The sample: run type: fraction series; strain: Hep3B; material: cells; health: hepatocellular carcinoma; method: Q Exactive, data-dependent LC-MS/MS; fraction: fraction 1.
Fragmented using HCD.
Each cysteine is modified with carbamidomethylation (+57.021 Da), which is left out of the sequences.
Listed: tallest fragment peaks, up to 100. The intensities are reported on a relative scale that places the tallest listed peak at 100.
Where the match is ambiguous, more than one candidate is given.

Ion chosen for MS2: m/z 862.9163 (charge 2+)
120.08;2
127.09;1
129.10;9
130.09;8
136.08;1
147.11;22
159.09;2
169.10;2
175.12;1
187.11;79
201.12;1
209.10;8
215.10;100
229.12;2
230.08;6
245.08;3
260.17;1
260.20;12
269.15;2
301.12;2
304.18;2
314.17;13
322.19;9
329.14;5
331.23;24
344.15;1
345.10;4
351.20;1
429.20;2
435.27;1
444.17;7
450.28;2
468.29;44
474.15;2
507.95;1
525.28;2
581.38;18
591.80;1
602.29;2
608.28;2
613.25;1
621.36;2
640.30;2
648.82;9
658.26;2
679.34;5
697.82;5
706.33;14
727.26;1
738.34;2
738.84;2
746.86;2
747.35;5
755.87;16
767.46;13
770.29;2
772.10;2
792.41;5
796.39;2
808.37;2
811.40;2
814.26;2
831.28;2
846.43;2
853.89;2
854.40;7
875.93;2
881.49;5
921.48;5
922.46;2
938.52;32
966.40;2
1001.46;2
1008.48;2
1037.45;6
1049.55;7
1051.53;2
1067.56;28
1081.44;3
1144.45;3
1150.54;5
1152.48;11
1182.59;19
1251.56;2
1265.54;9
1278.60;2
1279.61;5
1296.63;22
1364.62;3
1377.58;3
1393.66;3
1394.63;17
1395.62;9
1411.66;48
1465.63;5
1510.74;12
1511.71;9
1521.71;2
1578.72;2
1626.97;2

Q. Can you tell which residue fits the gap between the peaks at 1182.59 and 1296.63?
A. A residue mass of 114.04, that of asparagine (N), matches the observed gap of 114.04.

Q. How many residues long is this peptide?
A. Length: 15 residues.

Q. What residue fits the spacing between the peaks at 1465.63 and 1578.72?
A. Between the peaks lies a gap of 113.09, matching leucine or isoleucine (L/I), for which the residue mass is 113.08.

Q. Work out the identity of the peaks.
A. y1-H2O (129.10), y1-NH3 (130.09), y1 (147.11), imm W (159.09), a2 (187.11), int(HA) (209.10), b2 (215.10), int(DN) (230.08), int(DE) (245.08), y2 (260.20), int(EGN) (301.12), b3 (314.17), int(LHA) (322.19), int(VDN) (329.14), y3 (331.23), int(DND) (345.10), b4 (429.20), int(LHAI) (435.27), int(VDND) (444.17), y4-H2O (450.28), y4 (468.29), y9-H2O++ (525.28), y5 (581.38), y10++ (591.80), y11-NH3++ (640.30), y11++ (648.82), b6 (658.26), y12-NH3++ (697.82), y12++ (706.33), y13-H2O++ (746.86), y13-NH3++ (747.35), y13++ (755.87), y6 (767.46), y14-H2O++ (796.39), prec-NH3++ (854.40), y7 (881.49), y8 (938.52), y9-H2O (1049.55), y9 (1067.56), b10 (1144.45), y10 (1182.59), y11-NH3 (1279.61), y11 (1296.63), b12-NH3 (1377.58), y12-H2O (1393.66), y12-NH3 (1394.63), y12 (1411.66), b13 (1465.63), y13 (1510.74), b14 (1578.72)

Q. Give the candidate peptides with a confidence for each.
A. DVVDNDEGNWLHAIK
ID confidence: 99%

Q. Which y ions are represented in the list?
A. y1, y2, y3, y4, y5, y6, y7, y8, y9, y10, y11, y12 and y13.

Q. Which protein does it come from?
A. Tetratricopeptide repeat protein 33 (TTC33, Q6PID6), residues 31 to 45.

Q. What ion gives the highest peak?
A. The peak at m/z 215.10 belongs to b2, i.e. the first 2 residues (DV), charge 1+.

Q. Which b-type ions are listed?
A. b2, b3, b4, b6, b10, b13 and b14.